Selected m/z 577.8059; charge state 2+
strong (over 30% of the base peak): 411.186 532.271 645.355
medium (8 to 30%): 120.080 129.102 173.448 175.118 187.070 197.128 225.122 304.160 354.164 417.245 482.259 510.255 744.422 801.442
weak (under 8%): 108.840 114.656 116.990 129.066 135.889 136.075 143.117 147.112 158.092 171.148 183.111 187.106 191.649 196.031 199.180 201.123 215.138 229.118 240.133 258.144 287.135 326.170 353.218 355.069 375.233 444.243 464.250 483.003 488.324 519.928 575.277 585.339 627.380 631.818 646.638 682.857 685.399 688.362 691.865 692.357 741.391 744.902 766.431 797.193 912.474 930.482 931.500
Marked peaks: 158.092 -> y1-17, 175.118 -> y1, 187.070 -> int EG, 197.128 -> a2, 201.123 -> int LD-28, 225.122 -> b2, 229.118 -> int LD, 287.135 -> y2-17, 304.160 -> y2, 326.170 -> a3, 354.164 -> b3, 411.186 -> b4, 417.245 -> y3, 482.259 -> a5, 510.255 -> b5, 532.271 -> y4, 645.355 -> y5, 744.422 -> y6, 801.442 -> y7, 912.474 -> y8-18, 930.482 -> y8
Suggested sequence: (pyro)-QIEGVLDIER (0.99)
Molecular formula: C50H83N13O18
Intensity explained: 68%
Cleavages seen: 8 of 9
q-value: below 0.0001
Observed mass: 1153.597 Da
Order not shown by the fragments: Q1-I2

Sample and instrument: The proteins were cleaved with trypsin. Measured on Orbitrap Fusion.